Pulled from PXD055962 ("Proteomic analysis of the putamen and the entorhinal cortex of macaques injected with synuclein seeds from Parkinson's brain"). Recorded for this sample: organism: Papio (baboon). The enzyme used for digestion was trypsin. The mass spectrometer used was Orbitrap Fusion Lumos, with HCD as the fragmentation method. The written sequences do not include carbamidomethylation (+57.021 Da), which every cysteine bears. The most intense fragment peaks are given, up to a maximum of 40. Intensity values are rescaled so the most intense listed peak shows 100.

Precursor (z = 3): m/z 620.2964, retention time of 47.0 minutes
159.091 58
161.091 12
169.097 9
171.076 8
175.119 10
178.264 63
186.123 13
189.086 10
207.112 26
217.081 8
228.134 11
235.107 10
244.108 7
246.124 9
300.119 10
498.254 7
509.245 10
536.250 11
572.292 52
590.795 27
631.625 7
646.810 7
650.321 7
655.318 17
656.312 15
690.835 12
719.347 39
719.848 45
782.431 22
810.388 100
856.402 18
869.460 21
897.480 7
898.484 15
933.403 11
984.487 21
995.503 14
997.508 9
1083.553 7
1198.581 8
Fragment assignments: 175.119 = y1 +R | 572.292 = y4 +PHY | 782.431 = y6 +PL | 869.460 = y7 +S | 984.487 = y8 +D | 1083.553 = y9 +V | 1198.581 = y10 +D | 650.321 = y11(2+) +T | 189.086 = b2 +TS | 171.076 = b2-H2O | 300.119 = b3-H2O | 161.091 = a2
Rank 1: TSEELTDVDSPLPHYR [very strong]
Calculated monoisotopic mass: 1857.8745 Da | Precursor mass error: -3.8 ppm | Bond coverage: 9 of 15 | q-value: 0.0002 | Source protein: Ermin (ERMN, A0A096MV43) | Observed mass: 1857.867 Da | Residues the ladder does not order: T1-S2, E3-L5, P11-L12, P13-Y15